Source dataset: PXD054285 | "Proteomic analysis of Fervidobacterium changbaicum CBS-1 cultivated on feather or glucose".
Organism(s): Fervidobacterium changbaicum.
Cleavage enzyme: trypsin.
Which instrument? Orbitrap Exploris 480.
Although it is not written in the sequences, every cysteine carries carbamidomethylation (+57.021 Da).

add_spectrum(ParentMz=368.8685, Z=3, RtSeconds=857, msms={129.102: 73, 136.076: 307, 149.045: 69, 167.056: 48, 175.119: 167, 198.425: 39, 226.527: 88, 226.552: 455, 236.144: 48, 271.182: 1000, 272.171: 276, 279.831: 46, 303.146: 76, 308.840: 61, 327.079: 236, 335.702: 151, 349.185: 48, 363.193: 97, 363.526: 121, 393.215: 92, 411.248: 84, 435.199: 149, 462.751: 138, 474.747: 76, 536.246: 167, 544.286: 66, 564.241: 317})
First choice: YRDEIRPR, almost certain, 99%
Mass error: +0.1 ppm
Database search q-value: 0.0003
Protein: Proline--tRNA ligase (proS, A0ABX5QQ04)
Residues: 139-146
Protein's organism: Fervidobacterium changbaicum
Neutral mass: 1103.584 Da
Order not fixed by the main ion series: Y1-R2, I5-R6
Explained peaks: immonium Y = 136.076, y1 = 175.119, y4++ = 271.182, y2 = 272.171, b2-NH3 = 303.146, y5++ = 335.702, precursor-NH3+++ = 363.193, precursor-NH3+++ 13C = 363.526, y6++ = 393.215, y3-NH3 = 411.248, b3 = 435.199, y7-NH3++ = 462.751, a4 = 536.246, b4 = 564.241